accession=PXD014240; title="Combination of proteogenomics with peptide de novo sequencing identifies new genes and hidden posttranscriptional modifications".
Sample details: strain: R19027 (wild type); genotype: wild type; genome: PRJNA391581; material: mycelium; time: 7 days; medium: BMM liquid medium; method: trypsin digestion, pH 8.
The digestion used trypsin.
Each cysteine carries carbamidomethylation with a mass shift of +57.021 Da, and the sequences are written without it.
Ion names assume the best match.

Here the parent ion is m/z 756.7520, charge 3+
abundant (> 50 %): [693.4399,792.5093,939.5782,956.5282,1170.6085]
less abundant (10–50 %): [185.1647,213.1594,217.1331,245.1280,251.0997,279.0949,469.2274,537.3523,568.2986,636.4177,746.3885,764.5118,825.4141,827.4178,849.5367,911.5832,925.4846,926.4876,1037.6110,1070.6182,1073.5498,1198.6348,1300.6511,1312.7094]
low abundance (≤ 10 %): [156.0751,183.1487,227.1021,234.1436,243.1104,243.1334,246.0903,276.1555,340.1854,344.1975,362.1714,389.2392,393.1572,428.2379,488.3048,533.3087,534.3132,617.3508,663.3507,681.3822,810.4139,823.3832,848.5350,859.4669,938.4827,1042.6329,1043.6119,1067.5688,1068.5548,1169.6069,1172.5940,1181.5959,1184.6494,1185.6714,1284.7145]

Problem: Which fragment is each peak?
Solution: 276.1555: y2 +EK; 389.2392: y3 +L; 488.3048: y4 +V; 617.3508: y5 +E; 746.3885: y6 +E; 859.4669: y7 +I; 956.5282: y8 +P; 1198.6348: y10 +NQ; 537.3523: b5; 636.4177: b6 +V; 693.4399: b7 +G; 792.5093: b8 +V; 939.5782: b9 +F; 1070.6182: b10 +M; 1184.6494: b11 +N; 1312.7094: b12 +Q; 1067.5688: y9-NH3; 1181.5959: y10-NH3; 764.5118: a8; 911.5832: a9; 185.1647: int. LV-CO; 213.1594: int. LV; 243.1104: int. NQ; 243.1334: int. IE; 246.0903: int. MN; 340.1854: int. PIE; 393.1572: int. FMN; 469.2274: int. PIEE; 568.2986: int. PIEEV; 681.3822: int. PIEEVL

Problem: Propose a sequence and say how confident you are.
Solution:
#1 RGPLLVGVFMNQPIEEVLEK | 99%